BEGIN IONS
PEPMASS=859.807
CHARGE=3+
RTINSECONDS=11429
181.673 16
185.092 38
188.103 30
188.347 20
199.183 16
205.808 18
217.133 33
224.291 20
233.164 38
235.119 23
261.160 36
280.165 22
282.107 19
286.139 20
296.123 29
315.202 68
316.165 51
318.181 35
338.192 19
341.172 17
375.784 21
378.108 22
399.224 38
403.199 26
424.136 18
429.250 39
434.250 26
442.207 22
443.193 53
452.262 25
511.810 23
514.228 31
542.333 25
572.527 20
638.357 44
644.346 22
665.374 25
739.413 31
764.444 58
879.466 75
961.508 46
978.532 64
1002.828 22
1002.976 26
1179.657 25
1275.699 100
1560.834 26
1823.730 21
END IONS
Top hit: QSPFALLFLGLDPSLVDVNVHPAK
ID confidence: 0.90
Modifications: none
Molecular formula: C121H189N29O33
Calculated mass: 2576.4003 Da
Matched intensity: 74%
Bonds covered: 9 of 23
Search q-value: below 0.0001
Protein match: DNA mismatch repair protein MutL (mutL, Q8KAX3)
Protein positions: 279-302
Organism: Chlorobaculum tepidum
Peaks accounted for:
185.092: int SP
188.103: a2
233.164: int LF-CO
235.119: int HP
261.160: int LF
286.139: int GLD
296.123: b3-NH3
315.202: y3
316.165: int PFA
318.181: int FLG
399.224: int LGLD
403.199: int SPFA
429.250: int PFAL
434.250: y4-H2O
442.207: b4-H2O
443.193: b4-NH3
452.262: y4
514.228: b5-NH3
542.333: int PFALL
638.357: y12²⁺
644.346: b6
665.374: y6
739.413: b7-H2O
764.444: y7
879.466: y8
961.508: y9-NH3
978.532: y9
1275.699: y12
1560.834: y15

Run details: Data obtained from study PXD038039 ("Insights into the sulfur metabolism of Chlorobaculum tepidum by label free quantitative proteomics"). The origin of the sample is Chlorobaculum tepidum TLS. Conditions of this sample: material: whole cell lysate; time: 40 hours post incubation. Digestion protease: trypsin. Fragment ions were generated by HCD.